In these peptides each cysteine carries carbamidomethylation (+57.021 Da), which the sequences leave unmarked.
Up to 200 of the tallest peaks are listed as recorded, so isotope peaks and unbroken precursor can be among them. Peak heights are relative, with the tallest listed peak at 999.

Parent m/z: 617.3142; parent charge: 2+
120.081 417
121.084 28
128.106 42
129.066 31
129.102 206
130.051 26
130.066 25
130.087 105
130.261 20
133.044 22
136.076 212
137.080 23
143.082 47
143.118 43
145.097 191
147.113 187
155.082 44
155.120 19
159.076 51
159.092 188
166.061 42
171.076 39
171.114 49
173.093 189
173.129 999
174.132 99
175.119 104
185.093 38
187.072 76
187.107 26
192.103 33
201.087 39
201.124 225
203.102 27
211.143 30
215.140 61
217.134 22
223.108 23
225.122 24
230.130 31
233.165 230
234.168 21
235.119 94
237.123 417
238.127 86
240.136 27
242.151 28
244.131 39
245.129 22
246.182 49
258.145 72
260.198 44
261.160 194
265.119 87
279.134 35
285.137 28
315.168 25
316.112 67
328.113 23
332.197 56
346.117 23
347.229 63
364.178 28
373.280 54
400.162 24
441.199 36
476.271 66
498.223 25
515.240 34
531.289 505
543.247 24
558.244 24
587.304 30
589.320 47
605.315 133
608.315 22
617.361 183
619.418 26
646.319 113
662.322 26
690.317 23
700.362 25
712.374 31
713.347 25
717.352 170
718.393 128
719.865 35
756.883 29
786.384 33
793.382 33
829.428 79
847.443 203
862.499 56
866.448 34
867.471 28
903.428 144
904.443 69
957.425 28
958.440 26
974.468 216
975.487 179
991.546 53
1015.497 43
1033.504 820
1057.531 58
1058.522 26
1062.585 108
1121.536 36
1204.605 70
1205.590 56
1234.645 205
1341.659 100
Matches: {"SLGEEIQ(deam)ESLK": "99%"}
Modifications: deamidation on Q7; Formula: C52H88N12O22; Monoisotopic mass: 1232.6136 Da; Precursor error: +0.2 ppm; Intensity explained: 35%; Backbone bonds with an ion: 9 of 10; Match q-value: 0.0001; Protein match: Nestin (NES, P48681); Neutral mass: 1232.614 Da
Matched peaks:
- 147.11: y1 +K
- 260.20: y2 +L
- 347.23: y3 +S
- 476.27: y4 +E
- 605.32: y5 +Q(deam)
- 718.39: y6 +I
- 847.44: y7 +E
- 1033.50: y9 +GE
- 201.12: b2 +SL
- 258.15: b3 +G
- 129.10: y1-H2O
- 130.09: y1-NH3
- 587.30: y5-H2O
- 829.43: y7-H2O
- 1015.50: y9-H2O
- 240.14: b3-H2O
- 498.22: b5-H2O
- 173.13: a2
- 608.32: prec-H2O 2+
- 316.11: GEE internal
- 174.13: a2 isotope

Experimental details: The material is from Homo sapiens. Recorded for this sample: material: laser-microdissected glomeruli (FFPE kidney biopsy). enzyme=trypsin.